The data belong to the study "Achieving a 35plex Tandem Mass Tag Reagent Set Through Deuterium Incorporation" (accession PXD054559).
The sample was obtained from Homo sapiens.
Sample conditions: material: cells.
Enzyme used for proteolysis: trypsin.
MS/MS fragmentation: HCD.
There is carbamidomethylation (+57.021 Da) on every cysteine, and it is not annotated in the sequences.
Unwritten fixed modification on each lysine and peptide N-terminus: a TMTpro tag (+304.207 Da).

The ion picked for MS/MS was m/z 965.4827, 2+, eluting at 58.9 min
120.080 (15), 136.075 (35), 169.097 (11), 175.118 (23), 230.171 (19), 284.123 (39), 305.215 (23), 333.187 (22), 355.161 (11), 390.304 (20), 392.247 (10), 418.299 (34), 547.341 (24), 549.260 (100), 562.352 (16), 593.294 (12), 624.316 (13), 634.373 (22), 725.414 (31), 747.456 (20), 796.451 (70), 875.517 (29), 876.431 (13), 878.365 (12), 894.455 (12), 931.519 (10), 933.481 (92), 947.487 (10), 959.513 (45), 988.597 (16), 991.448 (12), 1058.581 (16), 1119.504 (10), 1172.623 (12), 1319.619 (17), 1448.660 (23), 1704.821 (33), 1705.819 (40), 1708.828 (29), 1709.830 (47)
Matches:
* IESIQLM[Oxidation]MDSETGR, probability 0.55
* IESIQLMM[Oxidation]DSETGR, probability 0.45
These differ only in where the modification sits.
Protein match: RNA-binding protein 39 (RBM39, Q14498); Protein positions: 276-289; Observed mass: 1928.951 Da
Fragment matches, assuming the first:
120.080 15 ?
136.075 35 ?
169.097 11 ?
175.118 23 y1+
230.171 19 ?
284.123 39 ?
305.215 23 whole tag
333.187 22 y3+
355.161 11 ?
390.304 20 a1+
392.247 10 ?
418.299 34 b1+
547.341 24 b2+
549.260 100 y5+
562.352 16 ?
593.294 12 ?
624.316 13 ?
634.373 22 b3+
725.414 31 ?
747.456 20 b4+
796.451 70 ?
875.517 29 b5+
876.431 13 ?
878.365 12 y8-CH4SO+
894.455 12 ?
931.519 10 ?
933.481 92 parent-CH4SO++
947.487 10 ?
959.513 45 ?
988.597 16 b6+
991.448 12 y9-CH4SO+
1058.581 16 ?
1119.504 10 y10-CH4SO+
1172.623 12 ?
1319.619 17 y12-CH4SO+
1448.660 23 y13-CH4SO+
1704.821 33 ?
1705.819 40 ?
1708.828 29 ?
1709.830 47 ?